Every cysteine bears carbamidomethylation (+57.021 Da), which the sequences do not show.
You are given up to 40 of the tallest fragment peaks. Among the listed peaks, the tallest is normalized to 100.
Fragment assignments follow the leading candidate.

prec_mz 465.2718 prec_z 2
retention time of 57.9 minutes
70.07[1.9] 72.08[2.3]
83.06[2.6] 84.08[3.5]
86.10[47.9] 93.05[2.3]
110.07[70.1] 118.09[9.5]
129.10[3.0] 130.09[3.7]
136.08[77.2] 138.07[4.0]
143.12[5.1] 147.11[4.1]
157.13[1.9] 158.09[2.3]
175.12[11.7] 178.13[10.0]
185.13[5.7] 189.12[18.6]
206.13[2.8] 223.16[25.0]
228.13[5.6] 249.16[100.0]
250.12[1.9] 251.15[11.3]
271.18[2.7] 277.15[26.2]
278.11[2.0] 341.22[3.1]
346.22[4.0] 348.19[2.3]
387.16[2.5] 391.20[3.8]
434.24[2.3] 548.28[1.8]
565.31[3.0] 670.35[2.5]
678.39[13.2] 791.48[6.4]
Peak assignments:
175.12: y1 +R
565.31: y4 +NYL
678.39: y5 +L
791.48: y6 +L
251.15: b2 +HL
158.09: y1-17
271.18: y2-17
434.24: y3-17
548.28: y4-17
346.22: b3-18
223.16: a2
228.13: int. LN
249.16: int. YL-28
250.12: int. NY-28
277.15: int. YL
278.11: int. NY
341.22: int. LLN
391.20: int. LNY
86.10: Imm-L/I
110.07: Imm-H
136.08: Imm-Y
Rank 1: HLLNYLR isolated at M+1
Match confidence: 80%
Measured neutral mass: 928.529 Da (M+1 peak)

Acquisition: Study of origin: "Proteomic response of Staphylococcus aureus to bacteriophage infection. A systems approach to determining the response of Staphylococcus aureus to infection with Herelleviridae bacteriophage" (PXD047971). The sample under study is from Staphylococcus aureus. The sample: strain: SA191REV (sequence type 239); material: cells; medium: LB. The peptides result from digestion with trypsin. The mass spectrometer used for acquisition was Q Exactive HF.